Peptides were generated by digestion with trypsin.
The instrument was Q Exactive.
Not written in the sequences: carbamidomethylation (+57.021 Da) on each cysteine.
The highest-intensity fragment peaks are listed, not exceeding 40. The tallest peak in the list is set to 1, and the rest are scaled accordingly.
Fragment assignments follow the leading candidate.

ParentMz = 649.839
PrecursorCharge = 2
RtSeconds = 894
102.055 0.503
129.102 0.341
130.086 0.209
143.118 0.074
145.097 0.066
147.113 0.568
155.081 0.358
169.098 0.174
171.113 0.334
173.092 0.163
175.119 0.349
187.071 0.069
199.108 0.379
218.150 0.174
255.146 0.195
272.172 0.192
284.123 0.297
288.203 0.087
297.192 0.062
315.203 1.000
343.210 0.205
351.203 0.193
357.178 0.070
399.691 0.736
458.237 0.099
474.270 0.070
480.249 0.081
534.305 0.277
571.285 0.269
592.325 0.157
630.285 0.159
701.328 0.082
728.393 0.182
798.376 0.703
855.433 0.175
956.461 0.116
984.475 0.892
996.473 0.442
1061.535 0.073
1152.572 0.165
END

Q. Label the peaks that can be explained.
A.
mz,ion
315.20,y3+
984.48,b9+
147.11,y1+
102.06,imm E
129.10,y1-H2O+
571.29,b5+
130.09,y1-NH3+
728.39,y7+
855.43,b8+
218.15,y2+
1152.57,b11+
592.33,y11++
357.18,int QVE
187.07,b2+
297.19,y3-H2O+

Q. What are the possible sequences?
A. DALRDGQVEPAK (high)

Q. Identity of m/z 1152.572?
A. You are looking at b11+ at m/z 1152.572, which corresponds to the first 11 residues (DALRDGQVEPA), charge 1+.